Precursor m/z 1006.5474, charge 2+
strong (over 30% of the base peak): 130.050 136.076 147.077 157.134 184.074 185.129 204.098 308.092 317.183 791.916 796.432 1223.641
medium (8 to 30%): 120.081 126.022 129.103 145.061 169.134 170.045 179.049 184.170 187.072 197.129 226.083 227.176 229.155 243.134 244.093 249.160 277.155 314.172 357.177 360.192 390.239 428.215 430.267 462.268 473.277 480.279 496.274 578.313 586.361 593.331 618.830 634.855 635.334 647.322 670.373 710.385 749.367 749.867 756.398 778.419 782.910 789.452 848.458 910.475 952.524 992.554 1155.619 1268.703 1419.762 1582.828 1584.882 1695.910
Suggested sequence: ALENPGTIRVGDPVYLLGQ
Match confidence: 0.99
Mods: none | Matched intensity: 69% | Bonds covered: 10 of 18 | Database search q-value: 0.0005 | Species: Mus musculus | Measured neutral mass: 2011.080 Da
Fragment ions:
204.098: y2
147.077: y1
1223.641: b12
317.183: y3
136.076: imm(Y)
185.129: b2
157.134: a2
791.916: b15^2
130.050: y1-17
187.072: y2-17
430.267: y4
277.155: internal YL
710.385: b14^2
360.192: internal PVY
848.458: b16^2
244.093: internal EN
197.129: internal PV
1419.762: b14
249.160: internal YL-28
428.215: b4
169.134: internal PV-28
314.172: b3
593.331: y5
473.277: internal PVYL
226.083: internal EN-18
1582.828: b15
952.524: b9
1584.882: y15
782.910: b15-18^2
789.452: y7
357.177: internal LEN
1695.910: b16
243.134: internal LE
390.239: internal YLL
586.361: internal PVYLL
227.176: internal LL

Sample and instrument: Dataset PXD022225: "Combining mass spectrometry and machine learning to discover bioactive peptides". The analysed material came from Mus musculus. Keep in mind that nobody digested this sample with a protease before measuring it. The method of fragmentation was HCD.